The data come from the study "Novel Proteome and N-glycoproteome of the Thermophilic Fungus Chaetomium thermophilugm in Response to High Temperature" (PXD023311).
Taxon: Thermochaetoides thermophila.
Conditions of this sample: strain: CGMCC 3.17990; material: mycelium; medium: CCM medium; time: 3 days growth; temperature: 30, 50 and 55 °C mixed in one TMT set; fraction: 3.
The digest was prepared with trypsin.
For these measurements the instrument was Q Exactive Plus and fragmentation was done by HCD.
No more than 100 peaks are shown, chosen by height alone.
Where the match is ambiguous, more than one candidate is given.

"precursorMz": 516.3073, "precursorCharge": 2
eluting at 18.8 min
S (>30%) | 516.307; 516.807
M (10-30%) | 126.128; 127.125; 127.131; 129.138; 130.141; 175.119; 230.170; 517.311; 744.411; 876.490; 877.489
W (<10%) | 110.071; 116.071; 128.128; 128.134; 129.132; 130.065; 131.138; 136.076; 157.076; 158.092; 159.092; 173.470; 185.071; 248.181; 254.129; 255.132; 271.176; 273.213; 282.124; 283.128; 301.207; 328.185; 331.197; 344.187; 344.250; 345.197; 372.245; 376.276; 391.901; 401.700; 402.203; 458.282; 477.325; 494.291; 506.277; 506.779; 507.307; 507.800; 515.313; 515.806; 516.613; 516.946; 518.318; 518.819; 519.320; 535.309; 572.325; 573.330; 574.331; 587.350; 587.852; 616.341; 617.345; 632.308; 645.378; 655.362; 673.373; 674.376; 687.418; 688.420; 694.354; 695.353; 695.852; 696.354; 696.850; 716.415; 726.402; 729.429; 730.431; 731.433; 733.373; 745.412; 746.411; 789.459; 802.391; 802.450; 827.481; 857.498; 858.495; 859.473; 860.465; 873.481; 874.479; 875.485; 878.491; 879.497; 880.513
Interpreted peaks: y1 175.119; y5 574.331; y6 687.418; b1 345.197; b2 458.282; b3 572.325; b4 673.373; b5 744.411; b6 857.498; y1-NH3 158.092; y2-NH3 271.176; b4-H2O 655.362; b5-H2O 726.402; a4 645.378; a5 716.415; parent^2+ 516.307; tag ion 230.170; tag reporter 126.128; tag reporter 127.125; tag reporter 127.131; tag reporter 128.128; tag reporter 128.134; tag reporter 129.132; tag reporter 129.138; tag reporter 130.141; tag reporter 131.138; parent^2+ M+1 516.807; parent^2+ M+2 517.311; b3 M+1 573.330; b4 M+1 674.376; y6 M+1 688.420; b5 M+1 745.412; b5 M+2 746.411; b6 M+1 858.495
Putative peptide: [TMT6plex]-DLNTAIR (99%)
Mods: a TMT 6/10/11-plex tag on the N-terminus
Molecular formula: C41[13C]4H79N12[15N]O14
Calculated monoisotopic mass: 1030.5974 Da
Intensity explained: 62%
Bonds covered: 6 of 6
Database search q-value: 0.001
Protein's organism: Chaetomium thermophilum
Residues whose order the peaks leave open: none